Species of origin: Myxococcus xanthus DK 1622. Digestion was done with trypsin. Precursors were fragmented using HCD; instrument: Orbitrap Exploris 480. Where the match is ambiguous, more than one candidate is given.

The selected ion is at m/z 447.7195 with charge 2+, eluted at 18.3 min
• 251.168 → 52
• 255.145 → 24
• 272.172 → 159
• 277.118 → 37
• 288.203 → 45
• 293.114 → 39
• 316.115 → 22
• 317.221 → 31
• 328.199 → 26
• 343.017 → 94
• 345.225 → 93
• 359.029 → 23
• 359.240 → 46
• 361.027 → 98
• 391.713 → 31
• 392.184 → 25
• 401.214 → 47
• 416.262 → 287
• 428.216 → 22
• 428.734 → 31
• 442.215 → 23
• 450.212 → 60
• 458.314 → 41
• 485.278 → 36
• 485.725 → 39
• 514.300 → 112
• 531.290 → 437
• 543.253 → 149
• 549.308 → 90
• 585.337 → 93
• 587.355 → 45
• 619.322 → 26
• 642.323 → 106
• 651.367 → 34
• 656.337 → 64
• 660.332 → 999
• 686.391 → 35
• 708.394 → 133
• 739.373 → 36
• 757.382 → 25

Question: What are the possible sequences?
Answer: SFEDALGR (prob. 99%)

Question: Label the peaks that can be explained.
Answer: y6 at 660.332, y5 at 531.290, y4 at 416.262, y6-H2O at 642.323, y3 at 345.225, FE internal at 277.118, y3-NH3 at 328.199, EDA internal at 316.115
Probable second peptide in the scan: VRDGDLTALEPR (3+, m/z 447.91): y2 at 272.172, y3 at 401.214, y4 at 514.300, b5 at 543.253, y5 at 585.337, b6 at 656.337, b7 at 757.382